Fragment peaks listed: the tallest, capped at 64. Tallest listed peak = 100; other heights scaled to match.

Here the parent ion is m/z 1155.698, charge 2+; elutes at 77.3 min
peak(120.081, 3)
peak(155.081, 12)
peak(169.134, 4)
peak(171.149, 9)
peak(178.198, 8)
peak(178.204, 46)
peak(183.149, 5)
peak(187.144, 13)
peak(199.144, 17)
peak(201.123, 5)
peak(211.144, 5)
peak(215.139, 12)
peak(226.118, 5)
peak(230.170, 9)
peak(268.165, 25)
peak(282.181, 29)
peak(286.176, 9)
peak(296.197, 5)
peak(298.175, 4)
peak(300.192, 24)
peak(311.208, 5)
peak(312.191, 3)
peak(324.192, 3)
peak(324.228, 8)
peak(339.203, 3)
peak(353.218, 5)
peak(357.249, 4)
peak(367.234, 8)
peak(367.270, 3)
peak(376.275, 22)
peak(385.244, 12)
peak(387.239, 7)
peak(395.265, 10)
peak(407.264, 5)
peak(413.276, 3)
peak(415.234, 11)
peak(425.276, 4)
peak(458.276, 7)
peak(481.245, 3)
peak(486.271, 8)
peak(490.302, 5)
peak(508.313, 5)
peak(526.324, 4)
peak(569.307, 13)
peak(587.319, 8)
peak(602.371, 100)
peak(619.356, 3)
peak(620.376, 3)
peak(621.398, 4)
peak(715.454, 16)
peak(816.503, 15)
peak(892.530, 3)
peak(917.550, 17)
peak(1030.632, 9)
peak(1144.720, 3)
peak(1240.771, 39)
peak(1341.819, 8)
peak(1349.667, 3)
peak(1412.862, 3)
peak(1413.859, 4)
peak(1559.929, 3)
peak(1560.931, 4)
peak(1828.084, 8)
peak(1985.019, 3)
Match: VVTIAPGLFATPLLTTLPEK(tmt)
Conf.: 0.99
Modifications: a TMT 6/10/11-plex tag on K20
Chemical formula: C107[13C]4H185N22[15N]O29
Intensity explained: 75%
Source protein: 3-hydroxyacyl-CoA dehydrogenase type-2 (Hsd17b10, O08756)
Protein positions: 193-212
Taxon: Mus musculus
Measured neutral mass: 2309.381 Da
Residues the ladder does not order: A5-L8, P12-L13, P18-E19
Peak assignments: 376.28: y1+, 602.37: y3+, 715.45: y4+, 816.50: y5+, 917.55: y6+, 1030.63: y7+, 1240.77: y9+, 1341.82: y10+, 1412.86: y11+, 1559.93: y12+, 199.14: b2+, 300.19: b3+, 413.28: b4+, 282.18: b3-H2O+, 395.27: b4-H2O+, 620.38: b7-H2O+, 171.15: a2+, 155.08: internal PG, 183.15: internal PL-CO, 187.14: internal TI-CO, 201.12: internal VT, 211.14: internal PL, 215.14: internal TI, 226.12: internal APG, 268.17: internal PGL, 286.18: internal TIA, 312.19: internal TPL, 324.23: internal PLL, 339.20: internal IAPG, 385.24: internal VTIA, 415.23: internal PGLF, 425.28: internal TPLL, 486.27: internal PGLFA, 526.32: internal PLLTT, 587.32: internal PGLFAT, 120.08: F immonium, 230.17: whole tag, 1413.86: y11+ 13C, 1560.93: y12+ 13C

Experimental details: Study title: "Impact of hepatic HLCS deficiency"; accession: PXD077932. Origin (species): Mus musculus. Sample details: run type: fraction series; material: liver; genotype: Hlcs floxed; time: 24 h fasted; tmt mix: eGFP-injected control and iCre-injected Hlcs liver knockout; fraction: 22. Protease for the digest: trypsin. MS instrument: Orbitrap Fusion Lumos | fragmentation: HCD.